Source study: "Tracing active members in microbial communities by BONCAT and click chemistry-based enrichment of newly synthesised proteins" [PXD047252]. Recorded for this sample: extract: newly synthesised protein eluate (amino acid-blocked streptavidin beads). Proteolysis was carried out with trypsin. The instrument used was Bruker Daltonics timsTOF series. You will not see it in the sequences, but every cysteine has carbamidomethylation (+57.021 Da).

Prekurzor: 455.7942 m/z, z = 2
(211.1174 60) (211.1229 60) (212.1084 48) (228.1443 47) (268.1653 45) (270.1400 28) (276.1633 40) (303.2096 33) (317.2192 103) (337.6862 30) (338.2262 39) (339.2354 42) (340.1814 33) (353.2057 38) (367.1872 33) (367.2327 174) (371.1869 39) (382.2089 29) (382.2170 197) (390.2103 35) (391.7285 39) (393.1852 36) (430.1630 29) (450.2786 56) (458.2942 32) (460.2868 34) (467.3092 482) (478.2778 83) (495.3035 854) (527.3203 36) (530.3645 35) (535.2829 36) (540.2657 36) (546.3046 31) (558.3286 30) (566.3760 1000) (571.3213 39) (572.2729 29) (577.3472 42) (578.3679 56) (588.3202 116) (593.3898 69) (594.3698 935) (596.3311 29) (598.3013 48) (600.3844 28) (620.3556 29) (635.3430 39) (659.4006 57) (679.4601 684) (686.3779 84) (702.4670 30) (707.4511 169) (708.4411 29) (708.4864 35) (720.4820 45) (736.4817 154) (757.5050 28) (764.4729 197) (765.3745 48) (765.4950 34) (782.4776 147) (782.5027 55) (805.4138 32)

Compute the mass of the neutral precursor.
It is 909.574 Da, since (m/z − 1.00728) × 2 gives that value.

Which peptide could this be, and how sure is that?
ARPGIVIGK, almost certain, 99%

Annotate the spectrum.
b2-NH3+ 211.1174 | b2+ 228.1443 | internal PGI 268.1653 | y3+ 317.2192 | internal PGIV 367.2327 | b4+ 382.2170 | a5+ 467.3092 | b5-NH3+ 478.2778 | b5+ 495.3035 | a6+ 566.3760 | b6-NH3+ 577.3472 | b6+ 594.3698 | a7+ 679.4601 | b7+ 707.4511 | a8+ 736.4817 | b8+ 764.4729

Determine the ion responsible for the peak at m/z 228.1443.
m/z 228.1443 is assigned as b2+, that is, the first 2 residues (AR), charge 1+.

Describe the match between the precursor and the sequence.
Using the theoretical m/z of 455.7953, one obtains an error of -2.3 ppm.

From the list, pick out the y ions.
y3.

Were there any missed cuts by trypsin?
No site was missed.